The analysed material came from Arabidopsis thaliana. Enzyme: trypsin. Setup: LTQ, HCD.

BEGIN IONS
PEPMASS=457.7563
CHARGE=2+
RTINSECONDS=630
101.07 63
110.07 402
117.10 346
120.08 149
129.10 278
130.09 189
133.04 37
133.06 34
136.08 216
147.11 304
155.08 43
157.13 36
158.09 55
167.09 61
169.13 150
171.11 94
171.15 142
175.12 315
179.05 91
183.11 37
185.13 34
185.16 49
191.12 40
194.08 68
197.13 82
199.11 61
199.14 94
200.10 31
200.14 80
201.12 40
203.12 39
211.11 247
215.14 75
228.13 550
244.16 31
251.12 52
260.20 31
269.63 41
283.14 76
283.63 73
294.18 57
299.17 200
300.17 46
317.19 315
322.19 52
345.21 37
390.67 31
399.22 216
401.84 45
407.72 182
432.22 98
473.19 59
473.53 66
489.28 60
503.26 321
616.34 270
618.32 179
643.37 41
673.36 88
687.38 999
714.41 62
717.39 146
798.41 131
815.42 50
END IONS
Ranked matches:
1. VQAIADAAR 99%
Elemental formula: C38H67N13O13 | Theoretical neutral mass: 913.4981 Da | Precursor error: -0.1 ppm | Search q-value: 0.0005 | Precursor neutral mass: 913.498 Da | Order not shown by the fragments: V1-Q2
Matched peaks:
m/z 101.07: imm Q
m/z 157.13: AI-CO internal
m/z 158.09: y(1)-NH3
m/z 175.12: y(1)
m/z 185.13: AI internal
m/z 200.10: QA internal
m/z 200.14: a(2)
m/z 211.11: b(2)-NH3
m/z 228.13: b(2)
m/z 299.17: b(3)
m/z 300.17: y(3)-NH3
m/z 317.19: y(3)
m/z 399.22: y(8)-H2O++
m/z 432.22: y(4)
m/z 503.26: y(5)
m/z 616.34: y(6)
m/z 687.38: y(7)
m/z 798.41: y(8)-NH3